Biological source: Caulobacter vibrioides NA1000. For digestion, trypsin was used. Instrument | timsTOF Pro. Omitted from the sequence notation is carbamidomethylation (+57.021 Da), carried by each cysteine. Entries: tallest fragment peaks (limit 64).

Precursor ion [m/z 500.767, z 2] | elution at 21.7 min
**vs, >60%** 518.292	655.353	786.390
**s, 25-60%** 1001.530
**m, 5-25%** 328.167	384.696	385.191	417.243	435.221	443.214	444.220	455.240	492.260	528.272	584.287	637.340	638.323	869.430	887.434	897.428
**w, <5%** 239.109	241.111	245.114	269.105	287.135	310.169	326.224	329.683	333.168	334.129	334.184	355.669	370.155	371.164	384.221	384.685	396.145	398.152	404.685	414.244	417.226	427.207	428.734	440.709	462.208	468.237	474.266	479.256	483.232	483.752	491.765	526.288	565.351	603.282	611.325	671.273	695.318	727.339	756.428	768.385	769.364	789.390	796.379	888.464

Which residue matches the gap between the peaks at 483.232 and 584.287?
Observed 101.055, residue mass 101.048, matched to threonine (T).

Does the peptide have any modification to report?
Negative.

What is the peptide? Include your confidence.
LTMHTLER (0.99)

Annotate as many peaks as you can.
655.353: y5
786.390: y6
518.292: y4
444.220: y7^2
637.340: y5-H2O
417.243: y3
887.434: y7
869.430: y7-H2O
435.221: y7-H2O^2
584.287: b5
492.260: prec-NH3^2
385.191: y6-NH3^2
638.323: y5-NH3
455.240: a4
328.167: b3-H2O
384.696: y6-H2O^2
769.364: y6-NH3
370.155: internal-TMH
269.105: internal-MH
287.135: y2-NH3
768.385: y6-H2O
241.111: internal-MH-CO
491.765: prec-H2O^2
483.232: b4

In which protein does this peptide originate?
ADP-heptose--LPS heptosyltransferase (CCNA_01103, A0A0H3C7B3), residues 126 to 133.

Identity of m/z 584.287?
Assignment for m/z 584.287: b5, i.e. the first 5 residues (LTMHT), charge 1+.

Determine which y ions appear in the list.
y3, y4, y5, y6 and y7.

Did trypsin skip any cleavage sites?
It has none.